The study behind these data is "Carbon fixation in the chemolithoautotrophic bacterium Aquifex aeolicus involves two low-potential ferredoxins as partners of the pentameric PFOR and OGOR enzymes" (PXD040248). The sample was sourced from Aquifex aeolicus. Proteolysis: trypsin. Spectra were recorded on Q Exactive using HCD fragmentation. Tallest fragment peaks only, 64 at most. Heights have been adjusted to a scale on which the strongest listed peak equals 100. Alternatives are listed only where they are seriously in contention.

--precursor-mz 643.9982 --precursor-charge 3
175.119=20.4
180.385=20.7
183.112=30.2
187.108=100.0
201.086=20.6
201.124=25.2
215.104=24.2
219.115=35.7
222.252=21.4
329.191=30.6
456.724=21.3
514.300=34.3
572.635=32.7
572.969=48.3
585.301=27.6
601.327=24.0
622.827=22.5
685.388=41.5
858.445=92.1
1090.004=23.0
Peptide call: DVTQELKEEEKSPLER
Confidence in the match: 0.90
Molecular formula: C81H136N22O32
Calculated mass: 1928.9691 Da
Error: +1.9 ppm
Bonds covered: 5 of 15
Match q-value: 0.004
Protein match: Chaperone protein ClpB (clpB, O67588)
Protein positions: 282-297
Neutral mass: 1928.973 Da
Ion assignments: 175.119 -> y1 | 183.112 -> internal VT-18 | 187.108 -> a2 | 201.124 -> internal VT | 215.104 -> b2 | 514.300 -> y4 | 572.635 -> y14(3+) | 572.969 -> y14(3+)+i | 601.327 -> y5 | 622.827 -> y10(2+) | 858.445 -> y14(2+)